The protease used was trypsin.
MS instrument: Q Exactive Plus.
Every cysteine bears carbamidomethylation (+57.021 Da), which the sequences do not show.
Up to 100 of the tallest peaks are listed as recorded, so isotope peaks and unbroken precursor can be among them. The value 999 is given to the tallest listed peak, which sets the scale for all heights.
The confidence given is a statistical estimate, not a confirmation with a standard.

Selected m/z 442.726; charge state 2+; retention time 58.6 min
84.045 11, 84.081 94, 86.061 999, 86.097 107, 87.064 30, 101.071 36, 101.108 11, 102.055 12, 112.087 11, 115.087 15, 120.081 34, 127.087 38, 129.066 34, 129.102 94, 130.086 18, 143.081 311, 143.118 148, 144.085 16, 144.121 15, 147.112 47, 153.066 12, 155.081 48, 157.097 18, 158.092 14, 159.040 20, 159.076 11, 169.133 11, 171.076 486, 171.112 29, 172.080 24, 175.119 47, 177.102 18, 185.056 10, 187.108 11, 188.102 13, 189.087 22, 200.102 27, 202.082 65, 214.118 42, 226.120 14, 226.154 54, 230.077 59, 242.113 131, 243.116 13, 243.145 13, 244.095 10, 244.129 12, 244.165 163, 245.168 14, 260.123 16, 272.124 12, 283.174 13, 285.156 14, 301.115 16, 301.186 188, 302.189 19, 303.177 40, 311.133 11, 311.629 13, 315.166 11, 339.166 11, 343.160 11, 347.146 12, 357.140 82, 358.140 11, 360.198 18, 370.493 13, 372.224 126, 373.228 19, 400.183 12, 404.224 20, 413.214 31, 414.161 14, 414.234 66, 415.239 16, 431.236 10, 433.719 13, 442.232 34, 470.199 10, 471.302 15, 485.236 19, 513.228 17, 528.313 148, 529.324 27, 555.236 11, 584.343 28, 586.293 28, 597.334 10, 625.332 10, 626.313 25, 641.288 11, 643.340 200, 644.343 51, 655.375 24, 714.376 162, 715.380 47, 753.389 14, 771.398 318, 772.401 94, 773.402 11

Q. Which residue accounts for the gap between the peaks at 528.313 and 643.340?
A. Delta = 115.027; match: aspartate (D) (residue mass 115.027).

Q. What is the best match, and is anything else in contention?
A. {"PGSDGVAGPK": "99%"}

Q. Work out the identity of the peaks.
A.
  84.081 immonium K-NH3
  101.108 immonium K
  127.087 a2+
  129.102 y1-H2O+
  130.086 y1-NH3+
  147.112 y1+
  155.081 b2+
  214.118 a3+
  226.120 internal AGP
  226.154 y2-H2O+
  242.113 b3+
  243.116 b3+ M+1
  244.165 y2+
  245.168 y2+ M+1
  272.124 internal DGV
  283.174 y3-H2O+
  285.156 internal GVAG
  301.186 y3+
  302.189 y3+ M+1
  343.160 internal DGVA
  357.140 b4+
  358.140 b4+ M+1
  372.224 y4+
  373.228 y4+ M+1
  414.161 b5+
  433.719 p-H2O++
  485.236 a6+
  513.228 b6+
  528.313 y6+
  625.332 y7-H2O+
  626.313 y7-NH3+
  641.288 b8+
  643.340 y7+
  644.343 y7+ M+1

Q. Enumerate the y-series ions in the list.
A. y1, y2, y3, y4, y6 and y7.

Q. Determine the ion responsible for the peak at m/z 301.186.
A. What appears at m/z 301.186 is y3+, namely the last 3 residues (GPK), charge 1+.